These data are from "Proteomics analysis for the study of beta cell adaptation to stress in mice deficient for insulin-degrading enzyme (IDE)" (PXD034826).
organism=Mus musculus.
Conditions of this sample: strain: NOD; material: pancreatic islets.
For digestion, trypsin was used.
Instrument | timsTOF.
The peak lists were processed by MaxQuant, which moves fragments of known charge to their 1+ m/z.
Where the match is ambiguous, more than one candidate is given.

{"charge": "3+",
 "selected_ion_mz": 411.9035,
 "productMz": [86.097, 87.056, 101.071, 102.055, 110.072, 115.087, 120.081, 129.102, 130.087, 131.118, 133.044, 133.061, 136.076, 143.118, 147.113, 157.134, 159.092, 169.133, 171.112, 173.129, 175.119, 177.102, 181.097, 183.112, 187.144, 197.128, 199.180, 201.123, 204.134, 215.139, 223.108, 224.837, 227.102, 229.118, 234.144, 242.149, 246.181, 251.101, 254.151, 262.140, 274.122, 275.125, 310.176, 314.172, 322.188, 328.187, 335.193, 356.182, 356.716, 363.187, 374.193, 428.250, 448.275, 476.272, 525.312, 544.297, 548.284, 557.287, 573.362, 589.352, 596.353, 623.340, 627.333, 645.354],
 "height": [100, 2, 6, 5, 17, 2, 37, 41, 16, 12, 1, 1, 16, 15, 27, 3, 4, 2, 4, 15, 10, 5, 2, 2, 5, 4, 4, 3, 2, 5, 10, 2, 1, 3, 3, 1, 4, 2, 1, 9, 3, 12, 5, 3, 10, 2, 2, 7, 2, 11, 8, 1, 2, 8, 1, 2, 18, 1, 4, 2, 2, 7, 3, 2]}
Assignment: HHVLGTIITDK (99%)
Modifications: none
Intensity explained: 58%
Backbone bonds with an ion: 8 of 10
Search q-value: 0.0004
Annotation:
86.097  imm L/I
110.072  imm H
129.102  y1-18
130.087  y1-17
143.118  int. LG-28
147.113  y1
171.112  int. LG
187.144  int. TI-28
197.128  int. TI-18
215.139  int. TI
262.140  y2
275.125  b2
314.172  b6-18(2+)
356.182  b3-18
363.187  y3
374.193  b3
476.272  y4
544.297  b5
589.352  y5
627.333  b6-18
645.354  b6